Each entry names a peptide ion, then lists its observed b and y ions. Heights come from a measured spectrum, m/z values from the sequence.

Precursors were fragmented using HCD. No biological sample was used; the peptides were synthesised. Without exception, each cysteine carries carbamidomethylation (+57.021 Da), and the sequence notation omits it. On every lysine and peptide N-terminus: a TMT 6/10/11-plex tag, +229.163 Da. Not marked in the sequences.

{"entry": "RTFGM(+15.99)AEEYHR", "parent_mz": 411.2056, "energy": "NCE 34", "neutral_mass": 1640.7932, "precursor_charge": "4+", "m_z": [156.593, 175.119, 193.639, 238.124, 244.163, 302.646, 312.178, 317.697, 346.208, 402.685, 419.726, 455.244, 475.241, 519.766, 584.287, 604.284, 665.819, 733.326, 734.348, 804.363, 838.444], "intensity": [27, 77, 2, 44, 2, 5, 100, 4, 99, 7, 77, 57, 82, 43, 22, 49, 2, 8, 3, 3, 3], "annotation": ["y2(2+)", "y1", "b1(2+)", "y3(2+)", "b2(2+)", "y4(2+)", "y2", "b3(2+)", "b4(2+)", "y6(2+)", "b5(2+)", "b6(2+)", "y3", "b7(2+)", "b8(2+)", "y4", "b9(2+)", "y5", "b10(2+)", "y6", "b5"]}

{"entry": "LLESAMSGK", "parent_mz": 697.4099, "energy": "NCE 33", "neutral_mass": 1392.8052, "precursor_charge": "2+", "m_z": [343.254, 376.276, 433.297, 456.338, 520.329, 585.381, 651.370, 672.413, 722.407, 743.450, 809.439, 874.491, 938.481, 961.523, 1018.544, 1051.566], "intensity": [100, 21, 29, 55, 45, 60, 33, 26, 26, 30, 51, 17, 32, 9, 4, 38], "annotation": ["b1", "y1", "y2", "b2", "y3", "b3", "y4", "b4", "y5", "b5", "y6", "b6", "y7", "b7", "b8", "y8"]}

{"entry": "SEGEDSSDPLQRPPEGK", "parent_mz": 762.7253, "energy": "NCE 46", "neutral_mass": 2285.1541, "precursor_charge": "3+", "m_z": [317.202, 330.200, 376.276, 378.726, 433.297, 446.245, 456.777, 503.266, 520.806, 562.340, 625.875, 632.309, 659.393, 747.336, 756.445, 834.368, 912.546, 921.400, 1036.427, 1250.742], "intensity": [46, 21, 15, 23, 59, 43, 4, 28, 3, 27, 79, 27, 72, 73, 100, 16, 4, 9, 75, 7], "annotation": ["b1", "y4(2+)", "y1", "y5(2+)", "y2", "b2", "y6(2+)", "b3", "y7(2+)", "y3", "y9(2+)", "b4", "y4", "b5", "y5", "b6", "y6", "b7", "b8", "y9"]}

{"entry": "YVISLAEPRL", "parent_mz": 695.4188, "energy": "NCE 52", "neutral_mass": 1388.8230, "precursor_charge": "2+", "m_z": [288.203, 385.256, 393.234, 492.302, 585.336, 605.386, 692.418, 785.452, 805.502, 876.539], "intensity": [7, 61, 100, 67, 5, 37, 41, 4, 5, 3], "annotation": ["y2", "y3", "b1", "b2", "y5", "b3", "b4", "y7", "b5", "b6"]}

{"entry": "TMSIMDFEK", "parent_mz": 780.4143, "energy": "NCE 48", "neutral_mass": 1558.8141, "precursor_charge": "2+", "m_z": [331.218, 376.276, 462.258, 505.318, 549.290, 652.387, 662.374, 767.414, 793.415, 898.454, 908.442], "intensity": [100, 43, 56, 11, 67, 12, 12, 3, 3, 2, 13], "annotation": ["b1", "y1", "b2", "y2", "b3", "y3", "b4", "y4", "b5", "y5", "b6"]}

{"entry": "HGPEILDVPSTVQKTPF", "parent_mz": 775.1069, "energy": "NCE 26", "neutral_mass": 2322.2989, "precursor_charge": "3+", "m_z": [263.139, 325.677, 364.187, 367.229, 382.219, 424.251, 425.255, 438.761, 496.274, 545.808, 594.335, 617.356, 650.346, 666.890, 721.445, 763.430, 849.503, 876.514, 948.572, 980.567, 991.541, 1031.091, 1049.619, 1090.609, 1136.651, 1233.704], "intensity": [21, 5, 6, 2, 13, 1, 2, 5, 100, 17, 3, 20, 2, 1, 5, 3, 7, 1, 2, 4, 8, 6, 1, 14, 1, 9], "annotation": ["y2", "b4(2+)", "y3", "b1", "b5(2+)", "b2", "y5(2+)", "b6(2+)", "b7(2+)", "b8(2+)", "b9(2+)", "y9(2+)", "b4", "y10(2+)", "y4", "b5", "y5", "b6", "y6", "b14(2+)", "b7", "b15(2+)", "y7", "b8", "y8", "y9"]}

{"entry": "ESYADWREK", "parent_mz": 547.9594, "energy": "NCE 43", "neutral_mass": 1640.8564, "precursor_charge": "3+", "m_z": [331.213, 359.213, 376.276, 424.253, 446.245, 505.318, 609.308, 642.333, 680.345, 795.372, 847.499], "intensity": [16, 20, 17, 100, 18, 26, 14, 2, 8, 37, 1], "annotation": ["y3(2+)", "b1", "y1", "y4(2+)", "b2", "y2", "b3", "y8(2+)", "b4", "b5", "y4"]}

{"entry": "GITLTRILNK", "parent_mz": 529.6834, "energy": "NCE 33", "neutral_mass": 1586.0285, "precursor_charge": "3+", "m_z": [287.192, 302.205, 376.276, 400.276, 436.282, 487.321, 490.319, 492.824, 501.323, 543.863, 549.366, 594.387, 603.403, 606.387, 614.407, 650.929, 715.455], "intensity": [3, 2, 14, 6, 28, 3, 31, 4, 9, 3, 3, 9, 22, 6, 14, 3, 100], "annotation": ["b1", "y3(2+)", "y1", "b2", "b6(2+)", "y6(2+)", "y2", "b7(2+)", "b3", "y7(2+)", "b8(2+)", "y8(2+)", "y3", "b9(2+)", "b4", "y9(2+)", "b5"]}

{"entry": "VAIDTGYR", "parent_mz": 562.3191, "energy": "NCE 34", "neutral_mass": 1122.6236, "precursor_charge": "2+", "m_z": [175.119, 329.239, 338.182, 395.204, 400.276, 496.251, 513.360, 611.278, 628.387, 724.362, 729.434, 786.456, 795.400, 949.519], "intensity": [20, 17, 1, 2, 13, 100, 10, 3, 78, 3, 4, 18, 16, 6], "annotation": ["y1", "b1", "y2", "y3", "b2", "y4", "b3", "y5", "b4", "y6", "b5", "b6", "y7", "b7"]}

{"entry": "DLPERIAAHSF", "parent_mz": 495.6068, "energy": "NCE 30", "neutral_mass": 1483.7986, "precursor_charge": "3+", "m_z": [166.086, 253.118, 345.197, 390.177, 401.222, 420.742, 458.281, 477.285, 512.803, 514.270, 532.251, 548.322, 570.812, 616.851, 645.336, 660.367, 684.377, 1095.636], "intensity": [18, 35, 13, 2, 3, 6, 8, 1, 10, 1, 1, 100, 5, 61, 2, 5, 2, 2], "annotation": ["y1", "y2", "b1", "y3", "y7(2+)", "b5(2+)", "b2", "b6(2+)", "b7(2+)", "y9(2+)", "y5", "b8(2+)", "y10(2+)", "b9(2+)", "y6", "b10(2+)", "b4", "b8"]}

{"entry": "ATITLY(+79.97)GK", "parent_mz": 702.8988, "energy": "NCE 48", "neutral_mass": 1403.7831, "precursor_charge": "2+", "m_z": [301.207, 376.276, 402.255, 433.297, 515.339, 616.387, 676.327, 729.471, 789.411, 890.459, 1003.543], "intensity": [100, 24, 100, 35, 30, 31, 12, 8, 5, 6, 1], "annotation": ["b1", "y1", "b2", "y2", "b3", "b4", "y3", "b5", "y4", "y5", "y6"]}